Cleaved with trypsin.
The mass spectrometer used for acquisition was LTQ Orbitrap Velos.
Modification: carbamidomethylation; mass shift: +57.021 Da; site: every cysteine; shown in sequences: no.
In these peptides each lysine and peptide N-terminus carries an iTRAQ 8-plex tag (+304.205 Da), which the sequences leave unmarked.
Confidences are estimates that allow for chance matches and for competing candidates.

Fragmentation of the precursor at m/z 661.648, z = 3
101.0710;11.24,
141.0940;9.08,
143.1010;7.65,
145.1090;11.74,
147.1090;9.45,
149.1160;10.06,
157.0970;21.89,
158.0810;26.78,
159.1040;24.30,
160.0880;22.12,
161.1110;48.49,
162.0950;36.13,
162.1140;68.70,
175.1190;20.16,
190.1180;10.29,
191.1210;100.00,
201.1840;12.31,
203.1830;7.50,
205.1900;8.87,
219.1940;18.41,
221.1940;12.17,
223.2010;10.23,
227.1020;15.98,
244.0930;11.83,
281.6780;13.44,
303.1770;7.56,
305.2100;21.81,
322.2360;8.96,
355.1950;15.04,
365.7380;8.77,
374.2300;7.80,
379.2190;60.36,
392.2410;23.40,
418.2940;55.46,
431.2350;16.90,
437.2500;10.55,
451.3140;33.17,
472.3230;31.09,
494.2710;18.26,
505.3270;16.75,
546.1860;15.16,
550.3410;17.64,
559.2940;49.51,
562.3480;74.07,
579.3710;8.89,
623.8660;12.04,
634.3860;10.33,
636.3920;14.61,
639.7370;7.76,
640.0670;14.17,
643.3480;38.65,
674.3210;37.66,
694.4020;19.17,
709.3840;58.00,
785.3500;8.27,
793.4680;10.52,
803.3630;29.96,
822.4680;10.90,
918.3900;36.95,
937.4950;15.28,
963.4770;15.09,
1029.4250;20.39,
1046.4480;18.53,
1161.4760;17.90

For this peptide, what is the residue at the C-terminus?
R, that is, arginine.

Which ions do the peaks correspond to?
y1+ +R 175.1190 | y2+ +Q 303.1770 | y3+ +Q 431.2350 | y5+ +GA 559.2940 | y6+ +D 674.3210 | y7+ +E 803.3630 | y8+ +D 918.3900 | y9+ +Q 1046.4480 | y10+ +D 1161.4760 | b1+ +S 392.2410 | b2+ +L 505.3270 | b3+ +G 562.3480 | b4+ +M(ox) 709.3840 | b5+ +L 822.4680 | b6+ +D 937.4950 | y7-H2O+ 785.3500 | y9-NH3+ 1029.4250 | internal DGA 244.0930 | immonium Q 101.0710 | cleaved tag 305.2100

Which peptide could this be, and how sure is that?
{"SLGM(ox)LDQDEDGAQQR": "almost certain, 99%"}

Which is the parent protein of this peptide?
Ion transport domain-containing protein (PHATRDRAFT_50255, B7GDG8), residues 669 to 683.